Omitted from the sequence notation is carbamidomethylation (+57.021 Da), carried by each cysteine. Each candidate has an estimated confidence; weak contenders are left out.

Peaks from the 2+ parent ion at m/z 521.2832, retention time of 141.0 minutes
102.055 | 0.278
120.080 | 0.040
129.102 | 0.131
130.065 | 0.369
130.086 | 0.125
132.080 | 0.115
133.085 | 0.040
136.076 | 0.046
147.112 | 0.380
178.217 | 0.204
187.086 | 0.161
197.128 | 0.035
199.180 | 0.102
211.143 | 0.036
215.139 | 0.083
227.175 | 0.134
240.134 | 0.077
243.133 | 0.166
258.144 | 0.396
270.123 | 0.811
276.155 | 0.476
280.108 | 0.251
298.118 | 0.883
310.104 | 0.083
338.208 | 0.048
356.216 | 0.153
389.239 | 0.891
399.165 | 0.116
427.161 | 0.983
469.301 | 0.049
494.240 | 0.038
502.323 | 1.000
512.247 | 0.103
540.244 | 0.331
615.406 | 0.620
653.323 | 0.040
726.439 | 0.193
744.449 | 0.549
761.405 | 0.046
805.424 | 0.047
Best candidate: (pyro)-QWELLLEK [99%]
Chemical formula: C50H76N10O14
Mass error: -2.3 ppm
Share of listed intensity explained: 87%
Protein: Spectrin alpha chain, non-erythrocytic 1 (SPTAN1, Q13813)
Residues: 130-137
Peak annotations: 102.055 (imm. E), 129.102 (y(1)-H2O), 130.086 (y(1)-NH3), 147.112 (y(1)), 199.180 (internal LL-CO), 215.139 (internal EL-CO), 227.175 (internal LL), 243.133 (internal EL), 258.144 (y(2)-H2O), 270.123 (a(2)), 276.155 (y(2)), 280.108 (b(2)-H2O), 298.118 (b(2)), 338.208 (internal ELL-H2O), 356.216 (internal ELL), 389.239 (y(3)), 399.165 (a(3)), 427.161 (b(3)), 469.301 (internal ELLL), 502.323 (y(4)), 512.247 (a(4)), 540.244 (b(4)), 615.406 (y(5)), 653.323 (b(5)), 726.439 (y(6)-H2O), 744.449 (y(6))

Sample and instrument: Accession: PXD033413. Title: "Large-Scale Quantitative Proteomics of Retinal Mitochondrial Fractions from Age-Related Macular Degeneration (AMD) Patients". Origin (species): Homo sapiens. Recorded for this sample: material: retinal pigment epithelium, organelle-enriched fraction; clinical group: no AMD (Minnesota Grading System stage 1). Protease: trypsin. These spectra were measured on Orbitrap Fusion Lumos.